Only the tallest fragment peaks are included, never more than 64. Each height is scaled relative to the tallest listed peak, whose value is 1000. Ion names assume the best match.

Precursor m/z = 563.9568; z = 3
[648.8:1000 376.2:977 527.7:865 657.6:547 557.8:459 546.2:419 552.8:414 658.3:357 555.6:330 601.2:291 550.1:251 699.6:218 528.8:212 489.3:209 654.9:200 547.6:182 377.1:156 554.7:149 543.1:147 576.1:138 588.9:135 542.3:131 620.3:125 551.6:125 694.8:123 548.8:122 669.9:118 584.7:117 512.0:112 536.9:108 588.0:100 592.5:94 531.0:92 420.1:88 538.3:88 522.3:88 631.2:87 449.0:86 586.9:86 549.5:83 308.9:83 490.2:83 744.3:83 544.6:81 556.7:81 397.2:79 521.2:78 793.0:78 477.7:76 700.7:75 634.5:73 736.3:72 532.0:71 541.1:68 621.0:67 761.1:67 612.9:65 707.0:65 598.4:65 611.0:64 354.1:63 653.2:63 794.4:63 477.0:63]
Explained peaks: 648.8 [b9-18^2]; 376.2 [y1]; 527.7 [y7^2]; 657.6 [b9^2]; 601.2 [b8^2]; 489.3 [y2]; 377.1 [y1+i]; 490.2 [y2+i]; 477.7 [b6^2]; 736.3 [y4]; 794.4 [b5]
Interpretation: (tmt)-VFC(cam)ASC(cam)C(cam)SLK(tmt)
Certainty: 99%
Molecular formula: C66[13C]8H122N16[15N]2O20S3 | Mass error: +1.9 ppm | Backbone bonds with an ion: 5 of 9 | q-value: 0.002 | Precursor neutral mass: 1688.849 Da | Stretches of unproven order: V1-C3, A4-S5, C7-S8

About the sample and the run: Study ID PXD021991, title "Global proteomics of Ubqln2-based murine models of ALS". Species listed for the study: Homo sapiens and Mus musculus. Sample conditions: material: hippocampus; tmt channels: Ubqln2 knockout and wild type littermates mixed; method: TMT10-plex SPS-MS3, Orbitrap Fusion; fraction: 6. Enzyme: trypsin. How were the ions fragmented? By CID. Fragment m/z values are accurate only to about 0.5.